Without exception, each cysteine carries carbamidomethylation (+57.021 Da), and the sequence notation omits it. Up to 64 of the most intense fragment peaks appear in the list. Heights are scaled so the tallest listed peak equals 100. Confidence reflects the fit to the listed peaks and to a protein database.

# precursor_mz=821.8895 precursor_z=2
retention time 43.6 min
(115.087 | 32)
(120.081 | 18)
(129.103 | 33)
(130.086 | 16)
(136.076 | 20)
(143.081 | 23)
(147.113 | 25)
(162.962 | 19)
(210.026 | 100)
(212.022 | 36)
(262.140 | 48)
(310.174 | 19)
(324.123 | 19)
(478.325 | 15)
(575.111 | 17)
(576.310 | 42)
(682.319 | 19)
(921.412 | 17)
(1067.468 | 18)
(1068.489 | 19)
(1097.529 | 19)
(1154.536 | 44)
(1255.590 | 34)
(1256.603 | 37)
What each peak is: y1 (147.113), y2 (262.140), y4 (576.310), y8 (1097.529), y9 (1154.536), y10 (1255.590), b2 (143.081), b11 (1067.468), y1-H2O (129.103), y1-NH3 (130.086), b10-NH3 (921.412), b13-H2O^2 (682.319), a2 (115.087), Imm-Y (136.076), y10 iso1 (1256.603)
Best match: AASGTTGTYQEWKDK [near certain]
Formula: C71H107N19O26
Precursor mass error: +0.6 ppm
Matched intensity: 62%
Bonds covered: 7 of 14
Protein: Apolipoprotein B-100 (APOB, P04114)
Position in protein: 4133-4147
Precursor neutral mass: 1641.764 Da

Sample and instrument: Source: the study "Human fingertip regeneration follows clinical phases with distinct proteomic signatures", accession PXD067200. Material from Homo sapiens was analysed. Conditions of this sample: material: wound fluid; clinical group: fingertip amputation wound; treatment: silicone finger cap. Cleaved with trypsin. Measured on Q Exactive HF.